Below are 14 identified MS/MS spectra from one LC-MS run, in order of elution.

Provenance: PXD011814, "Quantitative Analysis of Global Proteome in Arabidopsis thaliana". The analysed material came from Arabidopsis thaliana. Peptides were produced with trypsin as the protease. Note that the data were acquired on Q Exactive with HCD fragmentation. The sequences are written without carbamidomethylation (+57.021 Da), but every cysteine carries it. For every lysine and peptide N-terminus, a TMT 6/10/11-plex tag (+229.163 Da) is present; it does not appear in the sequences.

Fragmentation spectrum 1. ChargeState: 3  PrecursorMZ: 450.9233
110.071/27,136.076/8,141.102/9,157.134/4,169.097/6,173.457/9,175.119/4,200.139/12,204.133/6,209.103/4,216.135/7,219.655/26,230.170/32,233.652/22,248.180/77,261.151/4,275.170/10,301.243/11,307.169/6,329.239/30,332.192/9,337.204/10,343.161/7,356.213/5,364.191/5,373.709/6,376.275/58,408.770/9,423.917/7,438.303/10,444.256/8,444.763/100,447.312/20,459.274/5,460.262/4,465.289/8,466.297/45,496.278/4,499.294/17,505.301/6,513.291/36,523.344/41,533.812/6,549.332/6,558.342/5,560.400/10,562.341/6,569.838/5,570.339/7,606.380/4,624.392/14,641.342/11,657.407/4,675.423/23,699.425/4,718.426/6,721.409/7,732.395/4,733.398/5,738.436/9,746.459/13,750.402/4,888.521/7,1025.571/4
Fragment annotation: y(1)+ = 376.275, b(2)+ = 466.297, y(2)+ = 523.344, tag ion = 230.170, b(1)+ = 329.239, H immonium = 110.071, b(2)++ = 233.652, y(3)+ = 624.392, a(1)+ = 301.243, a(2)+ = 438.303, y(4)+ = 738.436, y(4)-NH3+ = 721.409, b(3)-CH4SO+ = 549.332, b(3)++ = 307.169, b(4)++ = 364.191, y(3)-H2O+ = 606.380
Top candidate: VHM[Oxidation]NTFK
Chance of being right: 99%
Precursor error: -3.7 ppm | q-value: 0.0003 | Measured neutral mass: 1349.748 Da

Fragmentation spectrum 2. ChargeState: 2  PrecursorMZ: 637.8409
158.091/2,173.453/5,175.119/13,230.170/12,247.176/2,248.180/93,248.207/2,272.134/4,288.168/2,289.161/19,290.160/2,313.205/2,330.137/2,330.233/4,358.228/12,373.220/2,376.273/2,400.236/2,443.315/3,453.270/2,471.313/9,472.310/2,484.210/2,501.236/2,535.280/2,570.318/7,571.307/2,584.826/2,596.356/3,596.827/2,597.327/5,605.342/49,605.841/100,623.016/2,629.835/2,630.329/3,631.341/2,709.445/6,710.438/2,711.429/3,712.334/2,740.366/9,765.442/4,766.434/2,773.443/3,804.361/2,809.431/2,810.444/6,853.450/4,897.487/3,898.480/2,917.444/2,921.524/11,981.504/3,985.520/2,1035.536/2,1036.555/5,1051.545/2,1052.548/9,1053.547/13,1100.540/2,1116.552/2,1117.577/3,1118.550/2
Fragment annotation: precursor-CH4SO++ = 605.841, y(1)+ = 175.119, tag ion = 230.170, b(1)+ = 358.228, b(7)-CH4SO+ = 921.524, b(2)+ = 471.313, y(7)-CH4SO+ = 740.366, b(8)-CH4SO+ = 1036.555, a(1)+ = 330.233, y(8)-CH4SO+ = 853.450, b(5)-CH4SO+ = 765.442, y(2)-H2O+ = 272.134, a(2)+ = 443.315, b(7)+ = 985.520, y(1)-NH3+ = 158.091, y(7)+ = 804.361, y(3)-NH3+ = 330.137, b(8)+ = 1100.540, y(8)+ = 917.444
Top candidate: QLPM[Oxidation]NVGDR
Chance of being right: 90%
Precursor error: +1.6 ppm | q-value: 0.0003 | Measured neutral mass: 1273.667 Da

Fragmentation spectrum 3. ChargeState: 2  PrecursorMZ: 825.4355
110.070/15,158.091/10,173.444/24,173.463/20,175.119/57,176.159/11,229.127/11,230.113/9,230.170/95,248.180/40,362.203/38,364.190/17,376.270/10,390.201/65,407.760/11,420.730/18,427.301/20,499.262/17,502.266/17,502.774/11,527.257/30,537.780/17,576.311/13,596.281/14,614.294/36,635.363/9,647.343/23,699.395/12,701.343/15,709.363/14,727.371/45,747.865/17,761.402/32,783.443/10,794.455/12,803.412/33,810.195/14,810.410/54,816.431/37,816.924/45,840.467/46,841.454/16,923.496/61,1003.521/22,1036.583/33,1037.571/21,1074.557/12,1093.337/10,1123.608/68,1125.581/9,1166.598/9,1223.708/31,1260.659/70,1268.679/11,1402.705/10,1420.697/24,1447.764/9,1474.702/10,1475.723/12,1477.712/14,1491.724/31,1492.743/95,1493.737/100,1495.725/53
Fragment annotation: tag ion = 230.170, y(12)+ = 1260.659, y(11)+ = 1123.608, b(1)+ = 390.201, y(9)+ = 923.496, y(1)+ = 175.119, y(8)+ = 810.410, b(5)+ = 840.467, b(4)+ = 727.371, precursor-NH3++ = 816.924, a(1)+ = 362.203, precursor-H2O++ = 816.431, b(3)+ = 614.294, y(10)+ = 1036.583, b(2)+ = 527.257, y(7)+ = 647.343, b(6)+ = 1003.521, a(2)+ = 499.262, b(6)++ = 502.266, b(7)++ = 537.780, H immonium = 110.070, b(4)-H2O+ = 709.363, b(3)-H2O+ = 596.281, y(6)+ = 576.311, b(12)+ = 1475.723, b(7)+ = 1074.557, y(2)-NH3+ = 229.127, y(1)-NH3+ = 158.091, internal ATG = 230.113
Top candidate: CHSIIYATGATAR
Chance of being right: 99%
Precursor error: +0.4 ppm | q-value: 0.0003 | Measured neutral mass: 1648.856 Da

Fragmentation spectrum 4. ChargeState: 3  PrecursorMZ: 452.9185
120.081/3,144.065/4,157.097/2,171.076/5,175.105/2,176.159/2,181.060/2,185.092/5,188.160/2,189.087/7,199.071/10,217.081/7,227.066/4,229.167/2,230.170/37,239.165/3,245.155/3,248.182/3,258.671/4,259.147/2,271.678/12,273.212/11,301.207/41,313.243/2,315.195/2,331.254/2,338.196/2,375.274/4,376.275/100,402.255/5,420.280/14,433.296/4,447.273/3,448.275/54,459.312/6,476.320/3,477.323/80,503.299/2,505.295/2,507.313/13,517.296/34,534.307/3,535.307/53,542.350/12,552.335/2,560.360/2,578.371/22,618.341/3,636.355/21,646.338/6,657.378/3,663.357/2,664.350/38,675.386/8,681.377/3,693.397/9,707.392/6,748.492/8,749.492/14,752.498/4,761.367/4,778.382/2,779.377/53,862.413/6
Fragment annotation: y(1)+ = 376.275, y(2)+ = 477.323, b(2)+ = 448.275, b(5)+ = 779.377, b(3)+ = 535.307, b(1)+ = 301.207, b(4)+ = 664.350, tag ion = 230.170, b(3)-H2O+ = 517.296, y(3)+ = 578.371, a(4)+ = 636.355, a(2)+ = 420.280, a(3)+ = 507.313, a(1)+ = 273.212, internal SE-H2O = 199.071, y(4)+ = 693.397, y(4)-H2O+ = 675.386, internal SE = 217.081, internal SE-CO = 189.087, b(4)-H2O+ = 646.338, b(6)-H2O+ = 862.413, y(2)-H2O+ = 459.312, b(5)-H2O+ = 761.367, y(2)++ = 239.165, F immonium = 120.081, y(4)-H2O++ = 338.196, y(3)-H2O+ = 560.360
Top candidate: AFSEDTTK
Chance of being right: 99%
Precursor error: -0.1 ppm | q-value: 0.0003 | Measured neutral mass: 1355.734 Da

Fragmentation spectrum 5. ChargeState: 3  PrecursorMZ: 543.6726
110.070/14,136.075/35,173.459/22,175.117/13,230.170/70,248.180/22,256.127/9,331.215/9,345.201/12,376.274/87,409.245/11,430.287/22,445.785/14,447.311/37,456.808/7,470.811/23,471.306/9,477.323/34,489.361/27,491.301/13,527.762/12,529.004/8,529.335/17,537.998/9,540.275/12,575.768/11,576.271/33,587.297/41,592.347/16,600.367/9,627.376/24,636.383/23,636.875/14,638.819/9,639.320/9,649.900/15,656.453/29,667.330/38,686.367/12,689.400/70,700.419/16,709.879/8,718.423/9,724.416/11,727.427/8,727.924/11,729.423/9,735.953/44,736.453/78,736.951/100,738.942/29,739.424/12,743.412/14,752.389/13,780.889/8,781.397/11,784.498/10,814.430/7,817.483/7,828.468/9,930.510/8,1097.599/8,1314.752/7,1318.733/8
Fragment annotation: y(1)+ = 376.274, y(4)+ = 689.400, tag ion = 230.170, b(4)+ = 656.453, b(9)++ = 627.376, b(6)++ = 470.811, b(2)+ = 430.287, y(3)+ = 592.347, y(9)++ = 649.900, y(2)+ = 491.301, y(4)++ = 345.201, b(5)+ = 784.498, y(8)++ = 600.367, b(1)+ = 331.215, y(5)-NH3+ = 828.468, precursor-NH3+++ = 537.998
Top candidate: TVLLQRPTDK
Chance of being right: 99%
Precursor error: -4.1 ppm | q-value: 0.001 | Measured neutral mass: 1627.996 Da

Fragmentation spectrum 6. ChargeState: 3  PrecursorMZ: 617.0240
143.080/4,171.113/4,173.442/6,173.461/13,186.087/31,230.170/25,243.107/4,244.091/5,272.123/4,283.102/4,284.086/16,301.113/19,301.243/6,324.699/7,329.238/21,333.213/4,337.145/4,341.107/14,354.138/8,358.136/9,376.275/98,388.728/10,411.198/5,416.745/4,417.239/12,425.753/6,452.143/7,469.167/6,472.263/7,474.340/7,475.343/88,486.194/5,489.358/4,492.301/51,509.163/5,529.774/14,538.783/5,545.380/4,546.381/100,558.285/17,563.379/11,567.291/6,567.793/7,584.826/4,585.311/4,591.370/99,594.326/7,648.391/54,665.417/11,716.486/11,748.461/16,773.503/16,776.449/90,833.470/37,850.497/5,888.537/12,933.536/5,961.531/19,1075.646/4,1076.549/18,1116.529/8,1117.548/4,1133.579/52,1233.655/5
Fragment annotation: y(3)+ = 546.381, b(3)+ = 591.370, y(1)+ = 376.275, b(5)+ = 776.449, y(2)+ = 475.343, b(4)+ = 648.391, b(9)+ = 1133.579, b(2)+ = 492.301, b(6)+ = 833.470, internal GQ = 186.087, tag ion = 230.170, b(1)+ = 329.238, internal GQD = 301.113, b(7)+ = 961.531, b(8)+ = 1076.549, y(6)+ = 773.503, y(7)+ = 888.537, a(3)+ = 563.379, y(5)+ = 716.486, internal GQDG = 358.136, a(1)+ = 301.243, internal QD = 244.091, a(7)+ = 933.536, internal GQG = 243.107, internal DGV = 272.123, internal AA = 143.080, internal VA = 171.113
Top candidate: VYVGQGQDGVAAVK
Chance of being right: 99%
Precursor error: -0.5 ppm | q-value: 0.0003 | Measured neutral mass: 1848.050 Da

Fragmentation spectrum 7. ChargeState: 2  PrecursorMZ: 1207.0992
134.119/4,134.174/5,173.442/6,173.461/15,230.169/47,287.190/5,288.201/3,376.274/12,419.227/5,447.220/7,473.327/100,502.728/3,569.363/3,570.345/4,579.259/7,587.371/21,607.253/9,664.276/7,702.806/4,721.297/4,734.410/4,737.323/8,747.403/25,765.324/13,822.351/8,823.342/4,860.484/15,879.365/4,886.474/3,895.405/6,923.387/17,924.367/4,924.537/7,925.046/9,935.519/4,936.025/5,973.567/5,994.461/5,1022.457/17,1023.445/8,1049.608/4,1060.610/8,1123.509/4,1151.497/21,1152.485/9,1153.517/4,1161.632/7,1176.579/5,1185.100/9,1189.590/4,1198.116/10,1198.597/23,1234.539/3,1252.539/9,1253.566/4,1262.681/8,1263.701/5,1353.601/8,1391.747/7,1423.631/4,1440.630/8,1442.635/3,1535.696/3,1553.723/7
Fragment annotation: y(2)+ = 473.327, tag ion = 230.169, y(4)+ = 747.403, precursor-NH3++ = 1198.597, b(9)+ = 1151.497, y(3)+ = 587.371, b(8)+ = 1022.457, b(7)+ = 923.387, y(5)+ = 860.484, b(5)+ = 765.324, y(1)+ = 376.274, precursor-H2O++ = 1198.116, b(10)+ = 1252.539, b(3)+ = 607.253, b(11)+ = 1353.601, b(12)+ = 1440.630, y(9)+ = 1262.681, a(5)+ = 737.323, b(6)+ = 822.351, y(7)+ = 1060.610, y(8)+ = 1161.632, a(3)+ = 579.259, b(4)+ = 664.276, b(2)+ = 447.220, y(10)+ = 1391.747, b(13)+ = 1553.723, y(6)+ = 973.567, b(1)+ = 287.190, a(2)+ = 419.227, a(8)+ = 994.461, y(3)-NH3+ = 570.345, a(9)+ = 1123.509, y(3)-H2O+ = 569.363, b(10)-H2O+ = 1234.539, b(13)-H2O+ = 1535.696
Top candidate: GCCGTGTVETTSLLCNPK
Chance of being right: 99%
Precursor error: -0.6 ppm | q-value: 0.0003 | Measured neutral mass: 2412.184 Da

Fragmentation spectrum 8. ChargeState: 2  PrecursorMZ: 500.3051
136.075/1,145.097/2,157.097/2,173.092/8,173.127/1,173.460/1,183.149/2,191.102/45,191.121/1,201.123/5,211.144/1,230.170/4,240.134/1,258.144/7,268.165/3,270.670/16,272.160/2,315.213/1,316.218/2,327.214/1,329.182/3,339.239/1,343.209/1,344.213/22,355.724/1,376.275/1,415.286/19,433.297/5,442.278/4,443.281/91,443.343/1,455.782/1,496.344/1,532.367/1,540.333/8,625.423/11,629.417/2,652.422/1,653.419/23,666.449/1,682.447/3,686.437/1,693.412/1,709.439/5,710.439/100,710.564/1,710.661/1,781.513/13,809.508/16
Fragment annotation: b(5)+ = 710.439, b(2)+ = 443.281, y(2)+ = 191.102, b(4)+ = 653.419, b(1)+ = 344.213, a(2)+ = 415.286, b(6)+ = 809.508, a(6)+ = 781.513, a(4)+ = 625.423, y(2)-H2O+ = 173.092, b(3)+ = 540.333, internal GVT = 258.144, internal VT = 201.123, tag ion = 230.170, a(5)+ = 682.447, internal PIG = 268.165, y(4)-H2O+ = 329.182, internal PI-CO = 183.149, internal GV = 157.097, y(3)-H2O+ = 272.160, a(1)+ = 316.218, internal GVT-H2O = 240.134, internal VT-CO = 173.127, b(5)-NH3+ = 693.412, internal PI = 211.144
Top candidate: NVPIGVTA
Chance of being right: 99%
Precursor error: -0.7 ppm | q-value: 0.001 | Measured neutral mass: 998.596 Da

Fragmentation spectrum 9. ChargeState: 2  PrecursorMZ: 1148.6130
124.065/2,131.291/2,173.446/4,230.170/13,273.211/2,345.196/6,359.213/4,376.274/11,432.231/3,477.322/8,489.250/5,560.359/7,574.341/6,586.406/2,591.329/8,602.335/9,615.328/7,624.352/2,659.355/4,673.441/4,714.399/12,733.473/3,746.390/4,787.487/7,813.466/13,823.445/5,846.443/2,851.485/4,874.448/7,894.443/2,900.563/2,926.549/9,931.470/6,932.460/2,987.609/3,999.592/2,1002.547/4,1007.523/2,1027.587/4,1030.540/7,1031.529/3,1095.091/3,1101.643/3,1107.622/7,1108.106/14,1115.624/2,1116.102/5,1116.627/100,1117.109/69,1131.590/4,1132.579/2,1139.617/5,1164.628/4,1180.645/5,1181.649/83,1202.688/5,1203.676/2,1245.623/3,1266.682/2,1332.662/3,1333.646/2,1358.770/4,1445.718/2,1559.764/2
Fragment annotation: tag ion = 230.170, y(1)+ = 376.274, b(4)+ = 602.335, y(2)+ = 477.322, b(7)+ = 874.448, y(5)-CH4SO+ = 787.487, b(9)+ = 1030.540, y(3)-CH4SO+ = 560.359, b(8)+ = 931.470, a(4)+ = 574.341, b(1)+ = 345.196, y(9)-CH4SO+ = 1202.688, b(3)+ = 489.250, precursor-H2O++ = 1139.617, b(6)+ = 746.390, y(4)-CH4SO+ = 673.441, b(10)+ = 1131.590, b(5)+ = 659.355, y(5)+ = 851.485, a(9)+ = 1002.547, y(8)-CH4SO+ = 1101.643, b(12)+ = 1332.662, b(11)+ = 1245.623, b(2)+ = 432.231, b(13)+ = 1445.718, y(9)+ = 1266.682, b(14)+ = 1559.764, y(3)+ = 624.352
Top candidate: DSGIGSQGVTNSINLM[Oxidation]TK
Chance of being right: 99%
Precursor error: -1.4 ppm | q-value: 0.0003 | Measured neutral mass: 2295.211 Da

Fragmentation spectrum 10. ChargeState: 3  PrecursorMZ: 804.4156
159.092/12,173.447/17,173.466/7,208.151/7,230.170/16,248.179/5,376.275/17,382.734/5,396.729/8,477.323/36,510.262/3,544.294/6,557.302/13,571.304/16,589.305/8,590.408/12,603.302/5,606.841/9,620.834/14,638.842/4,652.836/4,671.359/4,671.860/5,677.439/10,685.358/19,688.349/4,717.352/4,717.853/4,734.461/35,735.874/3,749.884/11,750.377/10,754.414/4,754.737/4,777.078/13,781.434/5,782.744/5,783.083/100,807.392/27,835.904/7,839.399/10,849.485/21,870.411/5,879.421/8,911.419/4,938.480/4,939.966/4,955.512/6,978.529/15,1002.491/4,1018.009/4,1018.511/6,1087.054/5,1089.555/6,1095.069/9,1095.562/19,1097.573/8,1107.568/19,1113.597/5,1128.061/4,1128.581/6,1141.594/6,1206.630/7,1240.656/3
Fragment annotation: precursor-CH4SO+++ = 783.083, y(2)+ = 477.323, y(5)+ = 734.461, y(6)+ = 849.485, y(8)+ = 1107.568, y(1)+ = 376.275, tag ion = 230.170, y(7)+ = 978.529, y(3)+ = 590.408, W immonium = 159.092, y(4)+ = 677.439, b(11)++ = 839.399, y(9)+ = 1206.630, y(15)++ M+1 = 1018.511, y(8)-H2O+ = 1089.555, b(7)-CH4SO+ = 1141.594, b(7)++ = 603.302, b(9)++ M+1 = 717.853, b(9)++ = 717.352, b(6)-NH3+ = 1002.491, y(15)++ = 1018.009, b(13)++ = 911.419, y(14)++ = 939.966, b(8)++ = 652.836, y(10)-NH3++ = 688.349, b(6)++ = 510.262
Top candidate: M[Oxidation]RPPEYWVEEDGSITK
Chance of being right: 99%
Precursor error: +0.2 ppm | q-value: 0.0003 | Measured neutral mass: 2410.225 Da

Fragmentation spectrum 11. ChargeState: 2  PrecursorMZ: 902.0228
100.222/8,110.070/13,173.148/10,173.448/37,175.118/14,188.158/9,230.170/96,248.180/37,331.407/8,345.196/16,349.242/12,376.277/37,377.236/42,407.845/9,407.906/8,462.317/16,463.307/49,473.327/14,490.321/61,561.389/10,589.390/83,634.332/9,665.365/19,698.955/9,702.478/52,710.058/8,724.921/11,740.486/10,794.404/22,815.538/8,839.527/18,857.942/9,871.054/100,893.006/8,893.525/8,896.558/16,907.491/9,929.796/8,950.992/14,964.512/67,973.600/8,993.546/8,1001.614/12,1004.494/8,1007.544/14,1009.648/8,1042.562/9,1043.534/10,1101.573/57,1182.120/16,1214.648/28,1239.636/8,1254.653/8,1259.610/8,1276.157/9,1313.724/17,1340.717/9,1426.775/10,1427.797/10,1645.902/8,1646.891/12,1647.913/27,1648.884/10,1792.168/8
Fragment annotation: tag ion = 230.170, b(3)+ = 589.390, y(7)+ = 964.512, b(2)+ = 490.321, y(8)+ = 1101.573, b(4)+ = 702.478, y(2)+ = 463.307, b(1)+ = 377.236, y(1)+ = 376.277, y(9)+ = 1214.648, y(5)+ = 794.404, y(4)+ = 665.365, b(5)+ = 839.527, y(10)+ = 1313.724, b(6)+ = 896.558, H immonium = 110.070, a(1)+ = 349.242, b(11)+ = 1427.797, a(3)+ = 561.389, y(6)+ = 907.491, b(10)+ = 1340.717, precursor-NH3++ = 893.525, precursor-H2O++ = 893.006, b(7)+ = 1009.648
Top candidate: FIVIHGIESDSK
Chance of being right: 99%
Precursor error: -1.8 ppm | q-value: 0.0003 | Measured neutral mass: 1802.031 Da

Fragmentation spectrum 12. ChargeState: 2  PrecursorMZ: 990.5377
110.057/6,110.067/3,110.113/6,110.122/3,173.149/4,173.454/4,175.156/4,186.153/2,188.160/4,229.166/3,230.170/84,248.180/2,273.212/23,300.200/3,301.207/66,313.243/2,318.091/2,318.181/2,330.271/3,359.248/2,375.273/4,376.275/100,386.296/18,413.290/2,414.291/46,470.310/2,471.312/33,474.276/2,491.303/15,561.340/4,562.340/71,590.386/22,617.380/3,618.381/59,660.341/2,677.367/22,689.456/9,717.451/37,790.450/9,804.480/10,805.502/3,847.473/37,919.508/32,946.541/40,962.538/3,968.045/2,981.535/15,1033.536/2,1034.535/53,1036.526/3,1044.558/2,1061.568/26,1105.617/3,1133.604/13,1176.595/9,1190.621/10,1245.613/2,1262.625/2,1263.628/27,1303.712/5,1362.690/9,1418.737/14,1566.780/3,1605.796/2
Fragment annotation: y(1)+ = 376.275, tag ion = 230.170, y(3)+ = 562.340, b(1)+ = 301.207, b(4)+ = 618.381, b(8)+ = 1034.535, b(2)+ = 414.291, y(7)+ = 946.541, b(5)+ = 717.451, y(6)+ = 847.473, b(3)+ = 471.312, b(7)+ = 919.508, y(10)+ = 1263.628, y(8)+ = 1061.568, a(1)+ = 273.212, a(4)+ = 590.386, y(4)+ = 677.367, a(2)+ = 386.296, y(2)+ = 491.303, precursor-H2O++ = 981.535, b(12)+ = 1418.737, b(9)+ = 1133.604, b(10)+ = 1190.621, b(6)+ = 804.480, y(9)+ = 1176.595, y(11)+ = 1362.690, a(5)+ = 689.456, y(5)+ = 790.450, b(11)+ = 1303.712, y(13)+ = 1566.780, internal SDD = 318.091, y(4)-NH3+ = 660.341, y(10)-H2O+ = 1245.613, internal IGF = 318.181, y(2)-NH3+ = 474.276, y(1)-NH3+ = 359.248
Top candidate: AIGFVSDDVGLDADK
Chance of being right: 99%
Precursor error: -0.4 ppm | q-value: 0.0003 | Measured neutral mass: 1979.061 Da

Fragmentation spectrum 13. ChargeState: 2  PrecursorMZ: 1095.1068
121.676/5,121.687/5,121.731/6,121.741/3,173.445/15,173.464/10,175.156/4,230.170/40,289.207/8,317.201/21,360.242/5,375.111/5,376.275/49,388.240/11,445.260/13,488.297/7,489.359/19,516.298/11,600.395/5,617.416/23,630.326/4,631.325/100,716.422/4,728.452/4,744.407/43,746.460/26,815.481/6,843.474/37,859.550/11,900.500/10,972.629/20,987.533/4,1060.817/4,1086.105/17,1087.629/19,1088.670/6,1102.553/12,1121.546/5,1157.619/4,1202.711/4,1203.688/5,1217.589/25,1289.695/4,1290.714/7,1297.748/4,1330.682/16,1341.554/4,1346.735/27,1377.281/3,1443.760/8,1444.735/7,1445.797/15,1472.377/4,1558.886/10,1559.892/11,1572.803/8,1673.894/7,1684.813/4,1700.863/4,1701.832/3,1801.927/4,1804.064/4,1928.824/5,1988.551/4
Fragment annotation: b(5)+ = 631.325, y(1)+ = 376.275, b(6)+ = 744.407, tag ion = 230.170, b(7)+ = 843.474, y(10)+ = 1346.735, y(4)+ = 746.460, b(11)+ = 1217.589, y(3)+ = 617.416, b(1)+ = 317.201, y(6)+ = 972.629, y(2)+ = 489.359, precursor-H2O++ = 1086.105, b(12)+ = 1330.682, y(11)+ = 1445.797, b(3)+ = 445.260, b(10)+ = 1102.553, y(12)+ M+1 = 1559.892, b(2)+ = 388.240, b(4)+ = 516.298, y(5)+ = 859.550, b(8)+ = 900.500, y(12)+ = 1558.886, a(1)+ = 289.207, b(14)+ = 1572.803, b(13)+ = 1443.760, y(13)+ = 1673.894, a(7)+ = 815.481, a(2)+ = 360.242, internal GSDD = 375.111, y(3)-NH3+ = 600.395, y(9)+ = 1289.695, b(15)+ = 1700.863, b(9)+ = 987.533, y(4)-H2O+ = 728.452
Top candidate: SAGADIVGSDDLIEQIK
Chance of being right: 99%
Precursor error: -0.1 ppm | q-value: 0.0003 | Measured neutral mass: 2188.199 Da

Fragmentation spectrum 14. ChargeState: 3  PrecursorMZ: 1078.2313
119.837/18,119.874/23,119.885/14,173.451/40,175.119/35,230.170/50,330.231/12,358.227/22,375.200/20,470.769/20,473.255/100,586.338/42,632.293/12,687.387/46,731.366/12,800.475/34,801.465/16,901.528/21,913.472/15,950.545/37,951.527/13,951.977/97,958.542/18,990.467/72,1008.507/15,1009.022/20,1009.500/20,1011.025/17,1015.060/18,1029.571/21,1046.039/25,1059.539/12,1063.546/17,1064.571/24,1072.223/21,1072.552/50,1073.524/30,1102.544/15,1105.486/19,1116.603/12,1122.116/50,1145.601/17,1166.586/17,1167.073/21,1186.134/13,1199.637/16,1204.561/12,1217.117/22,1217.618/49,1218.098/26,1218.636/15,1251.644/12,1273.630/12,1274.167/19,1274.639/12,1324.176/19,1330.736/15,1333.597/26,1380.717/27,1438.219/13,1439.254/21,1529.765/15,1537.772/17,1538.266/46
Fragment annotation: b(2)+ = 473.255, y(14)++ = 951.977, y(8)+ = 990.467, tag ion = 230.170, precursor-NH3+++ = 1072.552, b(17)++ = 1122.116, y(20)++ M+1 = 1217.618, b(4)+ = 687.387, b(3)+ = 586.338, b(14)++ = 950.545, y(1)+ = 175.119, b(5)+ = 800.475, y(23)++ = 1380.717, y(11)+ = 1333.597, b(1)+ = 358.227, y(20)++ = 1217.117, b(8)+ = 1029.571, precursor-H2O+++ = 1072.223, b(6)+ = 901.528, y(3)+ = 375.200, y(22)++ = 1324.176, y(9)+ = 1105.486, b(15)++ = 1015.060, b(7)+ = 958.542, y(19)++ = 1166.586, b(10)-H2O+ = 1199.637, y(15)++ = 1008.507, b(24)++ = 1529.765, y(17)++ = 1102.544, b(11)+ = 1330.736, y(24)++ = 1438.219, b(18)++ = 1186.134, y(6)+ = 731.366, a(1)+ = 330.231, b(9)+ = 1116.603, y(10)+ = 1204.561, y(5)+ = 632.293, y(21)++ = 1273.630, b(19)++ = 1251.644
Top candidate: QDITITGASTLPKDEVDQMVQEAER
Chance of being right: 99%
Precursor error: +0.7 ppm | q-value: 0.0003 | Measured neutral mass: 3231.672 Da